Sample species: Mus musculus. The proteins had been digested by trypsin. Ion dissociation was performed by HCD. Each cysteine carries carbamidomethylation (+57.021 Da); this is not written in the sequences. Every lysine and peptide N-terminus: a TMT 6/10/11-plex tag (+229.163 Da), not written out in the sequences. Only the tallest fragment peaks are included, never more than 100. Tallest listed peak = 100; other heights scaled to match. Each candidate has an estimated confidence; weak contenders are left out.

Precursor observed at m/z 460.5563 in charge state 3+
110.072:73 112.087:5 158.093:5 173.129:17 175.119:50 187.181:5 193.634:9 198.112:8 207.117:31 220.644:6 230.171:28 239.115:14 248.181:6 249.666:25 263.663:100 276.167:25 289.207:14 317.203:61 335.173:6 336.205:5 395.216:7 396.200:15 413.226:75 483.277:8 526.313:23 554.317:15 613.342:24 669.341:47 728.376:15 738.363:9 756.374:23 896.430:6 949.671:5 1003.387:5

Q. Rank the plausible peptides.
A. SPS[Phospho]ADSIHTR - highly likely; S[Phospho]PSADSIHTR - less likely
Positional isomers that this scan does not fully resolve.

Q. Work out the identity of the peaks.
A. 413.23 (y3); 110.07 (H immonium); 317.20 (b1); 175.12 (y1); 669.34 (b5-H3PO4); 207.12 (y3++); 230.17 (intact tag); 276.17 (y2); 613.34 (y5); 526.31 (y4); 756.37 (b6-H3PO4); 396.20 (y3-NH3); 554.32 (b4-H3PO4); 728.38 (y6); 289.21 (a1); 239.12 (internal HT); 483.28 (b3-H3PO4); 198.11 (y3-H2O++); 395.22 (y3-H2O); 158.09 (y1-NH3); 112.09 (R-NH3 immonium)